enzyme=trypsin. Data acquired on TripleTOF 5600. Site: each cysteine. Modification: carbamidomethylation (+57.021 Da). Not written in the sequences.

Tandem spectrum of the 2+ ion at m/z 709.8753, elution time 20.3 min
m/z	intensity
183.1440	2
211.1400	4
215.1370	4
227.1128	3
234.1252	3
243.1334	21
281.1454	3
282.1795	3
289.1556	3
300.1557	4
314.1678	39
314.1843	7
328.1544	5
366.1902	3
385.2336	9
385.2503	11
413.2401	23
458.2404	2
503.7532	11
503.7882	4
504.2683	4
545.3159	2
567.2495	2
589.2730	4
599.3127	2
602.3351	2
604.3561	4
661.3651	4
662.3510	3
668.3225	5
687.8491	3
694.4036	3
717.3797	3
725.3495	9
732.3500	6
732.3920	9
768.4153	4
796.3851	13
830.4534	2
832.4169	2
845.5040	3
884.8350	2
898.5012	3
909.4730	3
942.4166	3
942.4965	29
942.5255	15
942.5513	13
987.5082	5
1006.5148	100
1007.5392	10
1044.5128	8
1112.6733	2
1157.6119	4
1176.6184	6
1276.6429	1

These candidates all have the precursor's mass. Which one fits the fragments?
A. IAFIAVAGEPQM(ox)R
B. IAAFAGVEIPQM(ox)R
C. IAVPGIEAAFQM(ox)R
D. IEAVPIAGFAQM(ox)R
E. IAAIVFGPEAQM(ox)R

Choose D, IEAVPIAGFAQM(ox)R. The number of matched b and y ions is 0 for A, 0 for B, 1 for C, 12 for D and 1 for E.

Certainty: 99%
Annotation: y9 1006.5148, b3 314.1678, b4 413.2401, b2 243.1334, y7 796.3851, y9^2 503.7532, y6 725.3495, y11 1176.6184, y5 668.3225, a2 215.1370, int(EAV) 300.1557, b7 694.4036, int(PIA) 282.1795, b9 898.5012, y8 909.4730